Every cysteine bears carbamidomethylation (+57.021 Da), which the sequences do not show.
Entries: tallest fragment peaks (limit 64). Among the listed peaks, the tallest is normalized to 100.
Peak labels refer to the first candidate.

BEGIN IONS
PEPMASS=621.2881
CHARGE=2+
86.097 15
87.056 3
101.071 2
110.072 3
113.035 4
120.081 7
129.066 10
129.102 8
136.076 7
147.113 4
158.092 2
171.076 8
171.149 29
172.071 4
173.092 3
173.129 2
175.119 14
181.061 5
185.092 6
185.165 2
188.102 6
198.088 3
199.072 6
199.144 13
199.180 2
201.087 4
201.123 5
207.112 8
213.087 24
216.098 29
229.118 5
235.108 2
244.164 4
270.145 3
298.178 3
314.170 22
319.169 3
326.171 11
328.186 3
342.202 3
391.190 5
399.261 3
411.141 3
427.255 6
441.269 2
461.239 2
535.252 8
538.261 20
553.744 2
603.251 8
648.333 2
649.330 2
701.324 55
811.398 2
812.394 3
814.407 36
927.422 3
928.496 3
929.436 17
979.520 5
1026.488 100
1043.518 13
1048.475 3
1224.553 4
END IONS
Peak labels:
86.097 imm(L/I)
87.056 imm(N)
120.081 imm(F)
136.076 imm(Y)
158.092 y1-NH3
175.119 y1
185.092 internal PD-CO
188.102 a2
198.088 b2-H2O
199.072 b2-NH3
201.123 internal DI-CO
213.087 internal PD
216.098 b2
229.118 internal DI
326.171 internal PDI
391.190 y3
538.261 y4
701.324 y5
814.407 y6
929.436 y7
1026.488 y8
Possible identities: {"TNPDIYFTDR": "90%"}
Modified residues: none
Molecular formula: C55H80N14O19
Monoisotopic mass: 1240.5724 Da
Share of listed intensity explained: 62%
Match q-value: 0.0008
Observed mass: 1240.562 Da
Order taken from the database: T1-N2, T8-D9

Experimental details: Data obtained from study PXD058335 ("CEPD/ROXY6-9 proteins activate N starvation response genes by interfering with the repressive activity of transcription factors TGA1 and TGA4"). The material is from Arabidopsis thaliana. Proteolytic enzyme: trypsin. Instrument | Q Exactive HF. Where isotope peaks gave a fragment's charge, it was converted to its singly charged m/z.